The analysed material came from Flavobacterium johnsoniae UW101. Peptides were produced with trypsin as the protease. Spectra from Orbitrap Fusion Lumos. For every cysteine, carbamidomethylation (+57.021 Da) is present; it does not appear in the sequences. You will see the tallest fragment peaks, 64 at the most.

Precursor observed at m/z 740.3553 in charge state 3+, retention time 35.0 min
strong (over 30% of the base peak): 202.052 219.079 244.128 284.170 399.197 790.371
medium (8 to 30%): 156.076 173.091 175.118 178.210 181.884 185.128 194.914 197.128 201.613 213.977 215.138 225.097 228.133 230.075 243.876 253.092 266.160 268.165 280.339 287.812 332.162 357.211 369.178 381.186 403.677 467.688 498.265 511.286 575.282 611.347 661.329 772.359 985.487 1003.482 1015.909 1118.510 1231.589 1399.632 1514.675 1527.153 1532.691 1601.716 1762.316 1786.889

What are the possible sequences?
1. AM(+15.99)ITAALNGELDNVEYVN(+0.98)HK 99%

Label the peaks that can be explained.
internal-TA at 173.091, internal-AL at 185.128, internal-IT-H2O at 197.128, internal-IT at 215.138, b2 at 219.079, internal-N(+0.98)H-CO at 225.097, internal-LN at 228.133, internal-DN at 230.075, internal-TAA at 244.128, internal-N(+0.98)H at 253.092, y2-H2O at 266.160, b3-CH4SO at 268.165, y2 at 284.170, b3 at 332.162, internal-ITAA at 357.211, y3-H2O at 381.186, y3 at 399.197, y4 at 498.265, b6-CH4SO at 511.286, b6 at 575.282, y5 at 661.329, y6-H2O at 772.359, y6 at 790.371, y8 at 1003.482, y9 at 1118.510, y10 at 1231.589, y12-H2O at 1399.632, y13-NH3 at 1514.675

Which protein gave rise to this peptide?
Phosphoenolpyruvate carboxykinase (ATP) (pckA, A5FK68), residues 451 to 470.

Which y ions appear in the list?
y2, y3, y4, y5, y6, y8, y9 and y10.

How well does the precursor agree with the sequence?
The error is -6.1 ppm, given a calculated m/z of 740.3598.